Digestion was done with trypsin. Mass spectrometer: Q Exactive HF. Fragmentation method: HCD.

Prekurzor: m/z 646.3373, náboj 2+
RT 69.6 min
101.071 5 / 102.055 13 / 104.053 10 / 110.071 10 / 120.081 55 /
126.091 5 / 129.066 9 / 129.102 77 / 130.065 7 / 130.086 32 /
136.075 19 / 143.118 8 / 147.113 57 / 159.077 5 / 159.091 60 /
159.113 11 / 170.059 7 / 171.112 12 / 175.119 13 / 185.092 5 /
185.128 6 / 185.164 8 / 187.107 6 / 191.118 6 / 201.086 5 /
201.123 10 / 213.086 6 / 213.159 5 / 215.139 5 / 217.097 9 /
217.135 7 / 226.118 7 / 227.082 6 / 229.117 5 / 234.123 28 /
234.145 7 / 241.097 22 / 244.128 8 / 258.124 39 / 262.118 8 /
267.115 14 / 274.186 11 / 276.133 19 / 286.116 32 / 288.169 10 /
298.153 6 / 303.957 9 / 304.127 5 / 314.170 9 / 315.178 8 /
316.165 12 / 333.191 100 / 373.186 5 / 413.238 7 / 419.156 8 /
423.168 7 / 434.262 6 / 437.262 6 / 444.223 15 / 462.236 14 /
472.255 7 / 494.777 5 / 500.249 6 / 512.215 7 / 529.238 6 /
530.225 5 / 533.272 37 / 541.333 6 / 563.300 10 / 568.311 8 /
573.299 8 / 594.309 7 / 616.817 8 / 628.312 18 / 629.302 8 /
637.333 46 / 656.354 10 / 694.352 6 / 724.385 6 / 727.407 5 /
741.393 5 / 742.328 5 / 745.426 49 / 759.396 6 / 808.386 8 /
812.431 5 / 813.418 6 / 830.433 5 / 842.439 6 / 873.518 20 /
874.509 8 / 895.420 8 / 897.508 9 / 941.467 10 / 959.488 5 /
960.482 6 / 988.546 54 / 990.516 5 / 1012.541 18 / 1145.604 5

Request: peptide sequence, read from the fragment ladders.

Taking the precursor at m/z 646.3373 with its charge of 2+, we get a neutral mass of 1290.660 Da.

Stepping through the y ions from the C-terminus, beginning from water plus a proton (19.018):
y1 147.113: +128.095 = K
y2 333.191: +186.078 = W
y3 462.236: +129.045 = E
y4 533.272: +71.036 = A
y6 745.426: +212.154 = maybe L/I + V; order not shown
y7 873.518: +128.092 = K
y8 988.546: +115.028 = D
Taking the last y ion from MH+ leaves 303.12 = maybe M(+15.99) + R; order not shown

In the b series, reading runs from the N-terminus and begins at a proton (1.007):
b2 304.127: +303.120 = maybe M(+15.99) + R; order not shown
b3 419.156: +115.029 = D
b(n) 759.396: +340.240 = residues left unassigned
b(n) 830.433: +71.037 = A
b(n) 959.488: +129.055 = E
Spacing between the final b ion and MH+ minus water: 314.17 = maybe K + W; order not shown

Reading, N- to C-terminus: [303.120]DK[212.154]AEWK (unresolved stretches are given as masses).

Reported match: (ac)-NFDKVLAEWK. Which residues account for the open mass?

(ac)-NF accounts for the 303.120 gap (calc. 303.122).
VL accounts for the 212.154 gap (calc. 212.152).
Its calculated mass is 1290.661 Da, and the precursor gives 1290.660.

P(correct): 90%
Labelled peaks: 102.055 -> Imm-E, 120.081 -> Imm-F, 129.066 -> a(1), 129.102 -> y(1)-H2O, 130.086 -> y(1)-NH3, 147.113 -> y(1), 159.091 -> Imm-W, 185.128 -> int(LA), 185.164 -> int(VL-CO), 201.086 -> int(AE), 213.159 -> int(VL), 244.128 -> int(DK), 276.133 -> a(2), 286.116 -> b(2)-H2O, 304.127 -> b(2), 314.170 -> int(LAE), 315.178 -> y(2)-H2O, 316.165 -> y(2)-NH3, 333.191 -> y(2), 413.238 -> int(VLAE), 419.156 -> b(3), 437.262 -> y(7)++, 444.223 -> y(3)-H2O, 462.236 -> y(3), 494.777 -> y(8)++, 500.249 -> int(LAEW), 529.238 -> b(4)-H2O, 530.225 -> b(4)-NH3, 533.272 -> y(4), 568.311 -> y(9)++, 628.312 -> b(5)-H2O, 629.302 -> b(5)-NH3, 637.333 -> parent-H2O++, 727.407 -> y(6)-H2O, 741.393 -> b(6)-H2O, 745.426 -> y(6), 759.396 -> b(6), 812.431 -> b(7)-H2O, 813.418 -> b(7)-NH3, 830.433 -> b(7), 873.518 -> y(7), 941.467 -> b(8)-H2O, 959.488 -> b(8), 988.546 -> y(8)